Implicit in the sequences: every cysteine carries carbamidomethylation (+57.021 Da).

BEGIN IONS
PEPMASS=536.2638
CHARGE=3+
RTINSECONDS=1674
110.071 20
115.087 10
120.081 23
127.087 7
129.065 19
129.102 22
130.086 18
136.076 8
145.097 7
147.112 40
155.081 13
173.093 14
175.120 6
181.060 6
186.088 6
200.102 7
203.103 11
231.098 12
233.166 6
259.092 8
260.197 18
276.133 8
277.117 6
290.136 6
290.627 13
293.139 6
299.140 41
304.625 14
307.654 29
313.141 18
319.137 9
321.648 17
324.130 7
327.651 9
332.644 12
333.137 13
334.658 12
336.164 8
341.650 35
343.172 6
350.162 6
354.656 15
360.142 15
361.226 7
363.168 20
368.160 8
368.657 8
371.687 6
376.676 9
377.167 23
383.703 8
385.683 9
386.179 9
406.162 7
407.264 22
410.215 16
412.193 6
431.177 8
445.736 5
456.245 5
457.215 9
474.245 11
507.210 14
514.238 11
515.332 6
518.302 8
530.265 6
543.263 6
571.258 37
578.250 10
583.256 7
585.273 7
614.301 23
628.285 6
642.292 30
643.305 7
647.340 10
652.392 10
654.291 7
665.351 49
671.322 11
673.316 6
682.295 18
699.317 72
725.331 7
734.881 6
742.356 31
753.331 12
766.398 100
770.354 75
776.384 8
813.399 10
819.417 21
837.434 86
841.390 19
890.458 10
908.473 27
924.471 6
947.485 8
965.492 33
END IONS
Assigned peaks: 147.11 is y1 +K, 260.20 is y2 +I, 407.26 is y3 +F, 665.35 is y5 +EE, 766.40 is y6 +T, 383.70 is y6 2+, 837.43 is y7 +A, 908.47 is y8 +A, 965.49 is y9 +G, 186.09 is b2 +GQ, 457.22 is b4 +RD, 571.26 is b5 +N, 642.29 is b6 +A, 321.65 is b6 2+, 699.32 is b7 +G, 350.16 is b7 2+, 770.35 is b8 +A, 385.68 is b8 2+, 841.39 is b9 +A, 129.10 is y1-H2O, 130.09 is y1-NH3, 518.30 is y4-H2O, 647.34 is y5-H2O, 819.42 is y7-H2O, 410.22 is y7-H2O 2+, 890.46 is y8-H2O, 445.74 is y8-H2O 2+, 947.49 is y9-H2O, 474.25 is y9-H2O 2+, 313.14 is b6-NH3 2+, 682.30 is b7-NH3, 341.65 is b7-NH3 2+, 753.33 is b8-NH3, 376.68 is b8-H2O 2+, 377.17 is b8-NH3 2+, 412.19 is b9-H2O 2+, 543.26 is a5, 614.30 is a6, 671.32 is a7, 742.36 is a8, 813.40 is a9, 530.27 is parent-H2O 3+, 129.07 is int AG, 145.10 is int AT-CO, 155.08 is int AT-H2O, 173.09 is int AT, 200.10 is int AGA, 203.10 is int TE-CO, 231.10 is int TE, 259.09 is int EE, 277.12 is int EF, 360.14 is int TEE, 386.18 is int RDN, 406.16 is int EEF, 431.18 is int ATEE, 507.21 is int TEEF, 514.24 is int QRDN, 120.08 is imm(F)
Peptide candidates: {"GQRDNAGAATEEFIK": 0.99}
PTMs: none
Calculated mass: 1605.7747 Da
Cleavages seen: 11 of 14
Measured neutral mass: 1605.770 Da
Order not shown by the fragments: G1-Q2, R3-D4

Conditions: Organisms in this study: Homo sapiens and Mus musculus. Sample conditions: strain: C57BL/6; material: cerebellum; genotype: wild type; extract: whole tissue lysate (8 M urea); method: Orbitrap Exploris 480. The digest was prepared with trypsin. Fragmentation = HCD.